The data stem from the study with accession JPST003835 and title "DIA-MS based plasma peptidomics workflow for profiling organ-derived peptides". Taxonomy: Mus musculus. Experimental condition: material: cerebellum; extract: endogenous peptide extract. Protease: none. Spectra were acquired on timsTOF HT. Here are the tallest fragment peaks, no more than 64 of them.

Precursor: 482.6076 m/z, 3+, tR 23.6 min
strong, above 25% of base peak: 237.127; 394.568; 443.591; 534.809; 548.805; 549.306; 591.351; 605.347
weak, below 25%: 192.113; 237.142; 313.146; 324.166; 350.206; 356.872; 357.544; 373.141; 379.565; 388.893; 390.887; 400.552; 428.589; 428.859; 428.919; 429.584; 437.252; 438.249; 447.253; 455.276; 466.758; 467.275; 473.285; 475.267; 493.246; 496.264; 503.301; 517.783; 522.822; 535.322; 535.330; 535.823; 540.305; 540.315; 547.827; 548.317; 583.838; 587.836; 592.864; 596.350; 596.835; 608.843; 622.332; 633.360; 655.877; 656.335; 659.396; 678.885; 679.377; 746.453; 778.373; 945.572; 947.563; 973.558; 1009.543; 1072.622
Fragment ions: 237.127 y2 +FA, 350.206 y3 +L, 1009.543 y8, 324.166 b3 +HVS, 437.252 b4 +I, 679.377 b6 +NK, 475.267 b8++ +RN, 548.805 b9++ +F, 605.347 b10++ +L, 678.885 b11++ +F, 466.758 b8-NH3++, 596.350 b10-H2O++, 596.835 b10-NH3++, 549.306 b9++ isotope
Top candidate: HVSINKRNFLFA
Posterior probability: 99%
Also possible: none close
Mods: none | Calculated monoisotopic mass: 1444.7939 Da | Precursor error: +4.9 ppm | Intensity explained: 32% | Cleavages seen: 7 of 11 | Protein: Leucine-rich glioma-inactivated protein 1 (Lgi1, Q9JIA1) | Location: 527-538 | Order not shown by the fragments: H1-S3, N5-K6, R7-N8